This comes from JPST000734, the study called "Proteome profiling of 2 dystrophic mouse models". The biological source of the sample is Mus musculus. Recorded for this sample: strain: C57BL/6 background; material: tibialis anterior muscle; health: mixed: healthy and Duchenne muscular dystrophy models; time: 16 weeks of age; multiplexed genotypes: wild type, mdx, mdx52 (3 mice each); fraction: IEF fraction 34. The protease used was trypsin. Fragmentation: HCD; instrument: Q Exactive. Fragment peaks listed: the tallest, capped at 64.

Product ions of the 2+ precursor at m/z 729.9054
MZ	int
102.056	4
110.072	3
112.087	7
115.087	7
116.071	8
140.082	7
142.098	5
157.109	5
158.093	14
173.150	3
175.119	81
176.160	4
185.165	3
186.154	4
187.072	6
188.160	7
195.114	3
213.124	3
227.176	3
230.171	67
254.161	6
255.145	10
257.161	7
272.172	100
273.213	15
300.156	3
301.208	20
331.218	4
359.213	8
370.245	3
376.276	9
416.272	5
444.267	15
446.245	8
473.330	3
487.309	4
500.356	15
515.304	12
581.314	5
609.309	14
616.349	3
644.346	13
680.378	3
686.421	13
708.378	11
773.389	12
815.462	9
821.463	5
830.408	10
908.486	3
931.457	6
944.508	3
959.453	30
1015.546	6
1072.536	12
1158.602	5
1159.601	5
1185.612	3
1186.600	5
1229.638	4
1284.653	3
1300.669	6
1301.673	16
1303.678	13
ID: [TMT6plex]-AE[Methyl]AEEGELLVR
Match confidence: 0.90
Elemental formula: C60[13C]4H108N15[15N]O22 | Monoisotopic mass: 1457.7929 Da | Bonds covered: 10 of 10 | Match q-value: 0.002 | Taxon: Mus musculus
What each peak is: Imm-E 102.056 | Imm-R-NH3 112.087 | y1-H2O 157.109 | y1-NH3 158.093 | y1 175.119 | EG internal 187.072 | LL internal 227.176 | cleaved tag 230.171 | y2-NH3 257.161 | a1 273.213 | GEL internal 300.156 | b1 301.208 | y3-NH3 370.245 | a2 416.272 | b2 444.267 | a3 487.309 | y4 500.356 | b3 515.304 | a4 616.349 | b4 644.346 | y6 686.421 | b5 773.389 | y7 815.462 | b6 830.408 | a7 931.457 | y8 944.508 | b7 959.453 | y9 1015.546 | b8 1072.536 | y10 1158.602 | y10 13C 1159.601 | b9 1185.612